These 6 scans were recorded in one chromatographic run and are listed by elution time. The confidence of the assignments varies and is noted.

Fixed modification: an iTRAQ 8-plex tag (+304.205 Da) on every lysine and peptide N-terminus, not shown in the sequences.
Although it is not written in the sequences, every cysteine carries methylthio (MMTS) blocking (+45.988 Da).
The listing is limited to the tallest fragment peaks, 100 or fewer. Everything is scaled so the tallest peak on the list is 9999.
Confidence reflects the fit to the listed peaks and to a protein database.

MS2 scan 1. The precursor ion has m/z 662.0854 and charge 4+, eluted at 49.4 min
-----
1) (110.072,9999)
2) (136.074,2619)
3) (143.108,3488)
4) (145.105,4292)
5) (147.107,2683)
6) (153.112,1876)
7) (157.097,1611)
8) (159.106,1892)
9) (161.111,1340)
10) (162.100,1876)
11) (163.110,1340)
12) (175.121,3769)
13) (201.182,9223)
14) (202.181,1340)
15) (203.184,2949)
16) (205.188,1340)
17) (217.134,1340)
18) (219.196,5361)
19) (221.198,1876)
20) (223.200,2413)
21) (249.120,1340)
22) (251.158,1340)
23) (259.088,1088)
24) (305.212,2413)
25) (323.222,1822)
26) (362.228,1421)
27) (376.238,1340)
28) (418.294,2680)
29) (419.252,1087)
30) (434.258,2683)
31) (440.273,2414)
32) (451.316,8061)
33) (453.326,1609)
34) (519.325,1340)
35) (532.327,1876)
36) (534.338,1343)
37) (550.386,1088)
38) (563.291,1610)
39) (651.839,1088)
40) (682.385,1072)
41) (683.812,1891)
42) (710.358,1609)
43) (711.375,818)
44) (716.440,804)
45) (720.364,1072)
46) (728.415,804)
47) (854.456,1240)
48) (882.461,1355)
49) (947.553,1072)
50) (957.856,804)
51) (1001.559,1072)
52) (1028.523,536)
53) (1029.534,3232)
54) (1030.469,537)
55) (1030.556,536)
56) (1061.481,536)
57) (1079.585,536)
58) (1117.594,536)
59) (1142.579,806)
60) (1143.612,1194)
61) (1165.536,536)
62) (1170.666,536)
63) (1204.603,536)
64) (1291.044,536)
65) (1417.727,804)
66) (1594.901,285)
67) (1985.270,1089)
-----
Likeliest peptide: EEFTAFLHPEEFEHM(+15.99)K [fairly high]
Precursor error: +1.2 ppm; Matched intensity: 26%; Source protein: Reticulocalbin-1 (RCN1, Q15293); Protein's organism: Homo sapiens; Observed mass: 2644.312 Da; Residues whose order the peaks leave open: T4-A5, L7-M15
Labelled peaks:
* 451.316 = y1
* 434.258 = b1
* 563.291 = b2
* 710.358 = b3
* 882.461 = b5
* 1029.534 = b6
* 682.385 = a3
* 854.456 = a5
* 110.072 = immonium H
* 305.212 = tag ion

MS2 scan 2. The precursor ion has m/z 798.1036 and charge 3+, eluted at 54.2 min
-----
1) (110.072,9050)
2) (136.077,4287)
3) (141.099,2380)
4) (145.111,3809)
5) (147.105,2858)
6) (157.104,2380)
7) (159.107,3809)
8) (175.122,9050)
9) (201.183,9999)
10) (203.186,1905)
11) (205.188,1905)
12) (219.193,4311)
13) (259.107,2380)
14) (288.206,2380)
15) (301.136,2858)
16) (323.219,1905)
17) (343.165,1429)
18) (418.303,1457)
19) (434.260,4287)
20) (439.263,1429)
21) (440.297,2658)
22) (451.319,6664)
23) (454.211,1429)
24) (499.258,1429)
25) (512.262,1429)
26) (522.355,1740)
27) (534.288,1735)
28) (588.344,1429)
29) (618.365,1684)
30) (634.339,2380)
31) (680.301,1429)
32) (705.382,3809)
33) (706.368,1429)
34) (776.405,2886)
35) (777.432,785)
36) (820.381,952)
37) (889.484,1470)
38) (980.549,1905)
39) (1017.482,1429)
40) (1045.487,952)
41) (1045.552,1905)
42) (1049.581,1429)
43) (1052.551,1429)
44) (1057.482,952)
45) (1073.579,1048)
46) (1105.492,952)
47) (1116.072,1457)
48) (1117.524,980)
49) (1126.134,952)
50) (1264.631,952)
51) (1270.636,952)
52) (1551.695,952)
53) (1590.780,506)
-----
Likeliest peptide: EAEAAIYHLQLFEELRR [fairly high]
Precursor error: +1.5 ppm; Matched intensity: 32%; Source protein: Pyruvate kinase PKM (PKM, P14618); Protein's organism: Homo sapiens; Observed mass: 2391.289 Da; Residues whose order the peaks leave open: A2-E3, H8-R16
Labelled peaks:
* 175.122 = y1
* 434.260 = b1
* 634.339 = b3
* 705.382 = b4
* 776.405 = b5
* 889.484 = b6
* 1052.551 = b7
* 1073.579 = y8-NH3
* 343.165 = AEAA internal
* 110.072 = immonium H
* 136.077 = immonium Y

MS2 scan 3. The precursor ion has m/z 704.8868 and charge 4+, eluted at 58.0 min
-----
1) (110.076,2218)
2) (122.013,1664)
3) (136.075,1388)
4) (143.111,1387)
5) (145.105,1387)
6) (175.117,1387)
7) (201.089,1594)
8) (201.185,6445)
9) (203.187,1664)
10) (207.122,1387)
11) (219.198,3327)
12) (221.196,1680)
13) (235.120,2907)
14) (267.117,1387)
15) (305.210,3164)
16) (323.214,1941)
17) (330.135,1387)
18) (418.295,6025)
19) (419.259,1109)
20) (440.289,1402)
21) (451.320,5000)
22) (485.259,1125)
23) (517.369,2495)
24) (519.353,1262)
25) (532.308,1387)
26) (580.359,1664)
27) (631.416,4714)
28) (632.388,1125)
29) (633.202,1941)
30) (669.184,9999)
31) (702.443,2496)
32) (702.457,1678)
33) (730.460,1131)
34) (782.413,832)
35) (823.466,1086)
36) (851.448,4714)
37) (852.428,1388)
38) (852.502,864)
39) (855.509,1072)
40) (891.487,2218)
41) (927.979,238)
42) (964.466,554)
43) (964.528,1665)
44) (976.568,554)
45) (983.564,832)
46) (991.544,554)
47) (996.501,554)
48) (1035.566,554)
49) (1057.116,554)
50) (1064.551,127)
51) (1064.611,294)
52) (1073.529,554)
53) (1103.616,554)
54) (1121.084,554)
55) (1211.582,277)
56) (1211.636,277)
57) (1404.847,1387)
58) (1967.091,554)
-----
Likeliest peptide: LVNACLAEELPHIHAFEQK [fairly high]
Precursor error: +7.3 ppm; Matched intensity: 29%; Source protein: BolA-like protein 2 (BOLA2, Q9H3K6); Protein's organism: Homo sapiens; Observed mass: 2815.518 Da; Residues whose order the peaks leave open: E8-Q18
Labelled peaks:
* 451.320 = y1
* 891.487 = y12 2+
* 418.295 = b1
* 517.369 = b2
* 631.416 = b3
* 702.443 = b4
* 851.448 = b5
* 964.528 = b6
* 1035.566 = b7

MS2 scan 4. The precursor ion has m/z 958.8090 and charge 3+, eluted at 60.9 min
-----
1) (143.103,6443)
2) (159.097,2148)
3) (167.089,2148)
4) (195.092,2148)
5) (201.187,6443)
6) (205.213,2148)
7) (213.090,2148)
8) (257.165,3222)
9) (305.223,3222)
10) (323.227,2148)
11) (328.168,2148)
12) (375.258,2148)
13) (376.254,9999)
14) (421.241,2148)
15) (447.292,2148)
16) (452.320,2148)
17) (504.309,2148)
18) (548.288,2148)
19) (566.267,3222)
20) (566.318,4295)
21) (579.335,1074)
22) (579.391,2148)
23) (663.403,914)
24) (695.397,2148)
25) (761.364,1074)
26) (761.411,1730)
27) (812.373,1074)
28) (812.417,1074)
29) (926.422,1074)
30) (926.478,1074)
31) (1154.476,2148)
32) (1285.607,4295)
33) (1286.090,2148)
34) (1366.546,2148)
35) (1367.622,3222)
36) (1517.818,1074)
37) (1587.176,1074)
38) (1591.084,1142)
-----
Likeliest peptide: AAGLATMISTMRPDIDNMDEYVR [low]
Observed mass: 2873.405 Da
Labelled peaks:
* 812.373 = y6
* 926.422 = y7
* 376.254 = b1
* 447.292 = b2
* 504.309 = b3
* 257.165 = y2-NH3
* 548.288 = y4-H2O

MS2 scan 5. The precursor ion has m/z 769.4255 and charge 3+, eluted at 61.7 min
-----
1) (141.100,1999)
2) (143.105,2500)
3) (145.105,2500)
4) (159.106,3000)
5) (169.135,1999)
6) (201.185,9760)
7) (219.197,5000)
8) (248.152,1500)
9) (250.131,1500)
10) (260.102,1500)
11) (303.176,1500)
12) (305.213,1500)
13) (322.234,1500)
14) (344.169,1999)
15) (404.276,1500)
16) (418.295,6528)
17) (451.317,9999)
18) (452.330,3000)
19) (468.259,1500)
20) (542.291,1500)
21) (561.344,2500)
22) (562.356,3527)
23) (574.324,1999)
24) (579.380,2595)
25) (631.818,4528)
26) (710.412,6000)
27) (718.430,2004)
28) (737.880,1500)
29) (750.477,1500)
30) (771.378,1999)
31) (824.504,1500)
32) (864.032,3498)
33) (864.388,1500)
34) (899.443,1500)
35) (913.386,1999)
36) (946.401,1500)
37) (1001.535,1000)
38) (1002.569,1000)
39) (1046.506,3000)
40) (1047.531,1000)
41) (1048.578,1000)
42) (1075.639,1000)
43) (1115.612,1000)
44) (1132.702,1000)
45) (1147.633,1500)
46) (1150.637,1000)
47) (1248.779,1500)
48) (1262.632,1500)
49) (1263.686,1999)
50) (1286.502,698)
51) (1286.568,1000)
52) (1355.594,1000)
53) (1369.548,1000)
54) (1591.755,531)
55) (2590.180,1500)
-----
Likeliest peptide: LAQTLSTQLFQMVHTQR [fairly high]
Precursor error: +1.2 ppm; Matched intensity: 15%; Source protein: Arfaptin-1 (ARFIP1, P53367); Protein's organism: Homo sapiens; Observed mass: 2305.255 Da; Residues whose order the peaks leave open: A2-T4, L5-Q8, M12-T15, Q16-R17
Labelled peaks:
* 303.176 = y2
* 771.378 = y6
* 899.443 = y7
* 1046.506 = y8
* 418.295 = b1
* 718.430 = b4
* 1147.633 = b8
* 1002.569 = b7-NH3

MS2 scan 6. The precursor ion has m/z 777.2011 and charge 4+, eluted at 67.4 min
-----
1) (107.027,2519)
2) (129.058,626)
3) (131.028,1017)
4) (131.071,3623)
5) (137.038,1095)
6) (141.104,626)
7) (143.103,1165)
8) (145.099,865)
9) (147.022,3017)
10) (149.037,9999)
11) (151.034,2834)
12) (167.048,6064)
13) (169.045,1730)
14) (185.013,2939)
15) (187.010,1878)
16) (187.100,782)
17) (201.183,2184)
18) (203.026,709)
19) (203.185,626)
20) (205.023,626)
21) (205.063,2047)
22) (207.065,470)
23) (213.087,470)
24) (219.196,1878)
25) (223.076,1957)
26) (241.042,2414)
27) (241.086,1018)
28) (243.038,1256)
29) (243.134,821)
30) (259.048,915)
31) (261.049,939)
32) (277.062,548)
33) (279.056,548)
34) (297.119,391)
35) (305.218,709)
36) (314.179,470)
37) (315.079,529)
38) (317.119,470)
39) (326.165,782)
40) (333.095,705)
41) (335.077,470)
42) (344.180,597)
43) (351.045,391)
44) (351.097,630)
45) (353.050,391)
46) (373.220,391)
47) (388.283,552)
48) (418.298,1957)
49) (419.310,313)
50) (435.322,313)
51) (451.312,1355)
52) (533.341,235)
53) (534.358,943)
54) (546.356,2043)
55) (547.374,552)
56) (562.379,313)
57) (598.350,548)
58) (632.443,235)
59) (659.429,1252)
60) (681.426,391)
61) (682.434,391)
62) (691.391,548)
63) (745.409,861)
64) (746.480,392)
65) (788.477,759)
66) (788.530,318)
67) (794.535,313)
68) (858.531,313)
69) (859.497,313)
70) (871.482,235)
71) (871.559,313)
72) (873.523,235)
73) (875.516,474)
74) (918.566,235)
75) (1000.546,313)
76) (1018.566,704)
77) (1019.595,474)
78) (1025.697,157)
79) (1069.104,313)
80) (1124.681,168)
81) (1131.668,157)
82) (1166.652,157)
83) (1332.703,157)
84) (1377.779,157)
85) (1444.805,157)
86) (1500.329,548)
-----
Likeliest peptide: LQLETEIEALKEELLFM(+15.99)K [fairly high]
Precursor error: -1.9 ppm; Matched intensity: 12%; Source protein: Keratin, type I cytoskeletal 18 (KRT18, P05783); Protein's organism: Homo sapiens; Observed mass: 3104.775 Da; Residues whose order the peaks leave open: T5-E6, E8-L10, K11-L15
Labelled peaks:
* 451.312 = y1
* 598.350 = y2
* 745.409 = y3
* 373.220 = y3 2+
* 418.298 = b1
* 546.356 = b2
* 659.429 = b3
* 788.477 = b4
* 1018.566 = b6
* 1131.668 = b7
* 1444.805 = b10
* 1000.546 = b6-H2O

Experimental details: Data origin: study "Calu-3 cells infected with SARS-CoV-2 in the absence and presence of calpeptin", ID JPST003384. This one is from Homo sapiens. Recorded for this sample: strain: Calu-3; material: cells. The digestion used trypsin. Instrument: TripleTOF 5600.